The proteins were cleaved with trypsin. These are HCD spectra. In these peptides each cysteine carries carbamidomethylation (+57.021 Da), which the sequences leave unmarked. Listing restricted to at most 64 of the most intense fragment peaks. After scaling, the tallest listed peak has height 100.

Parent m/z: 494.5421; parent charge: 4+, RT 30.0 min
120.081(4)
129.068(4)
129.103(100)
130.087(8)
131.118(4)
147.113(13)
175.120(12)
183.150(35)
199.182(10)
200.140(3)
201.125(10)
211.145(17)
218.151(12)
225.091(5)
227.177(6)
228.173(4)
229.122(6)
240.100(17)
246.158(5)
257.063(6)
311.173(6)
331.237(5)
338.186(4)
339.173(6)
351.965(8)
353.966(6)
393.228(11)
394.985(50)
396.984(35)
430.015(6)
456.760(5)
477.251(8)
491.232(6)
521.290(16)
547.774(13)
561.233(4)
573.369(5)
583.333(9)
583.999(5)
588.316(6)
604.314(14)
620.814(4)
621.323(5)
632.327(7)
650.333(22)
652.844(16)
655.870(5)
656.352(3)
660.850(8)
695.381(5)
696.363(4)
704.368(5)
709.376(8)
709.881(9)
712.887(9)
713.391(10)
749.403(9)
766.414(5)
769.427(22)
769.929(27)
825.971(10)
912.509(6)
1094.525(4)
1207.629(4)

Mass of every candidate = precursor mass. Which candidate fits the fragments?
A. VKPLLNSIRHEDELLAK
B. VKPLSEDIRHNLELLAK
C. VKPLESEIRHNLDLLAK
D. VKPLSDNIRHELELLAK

A fits best. How many b and y ions match? 11 for A, 9 for B, 8 for C and 9 for D.

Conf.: 0.99
Peak labels: 129.103 y(1)-H2O | 769.929 y(13)²⁺ isotope | 769.427 y(13)²⁺ | 211.145 b(2)-NH3 | 147.113 y(1) | 218.151 y(2) | 201.125 y(2)-NH3 | 825.971 y(14)²⁺ | 713.391 y(12)²⁺ isotope | 583.333 y(15)³⁺ | 712.887 y(12)²⁺ | 130.087 y(1)-NH3 | 766.414 b(13)²⁺ | 331.237 y(3) | 573.369 y(5) | 704.368 y(12)-NH3²⁺ | 655.870 y(11)²⁺ | 228.173 b(2) | 200.140 y(2)-H2O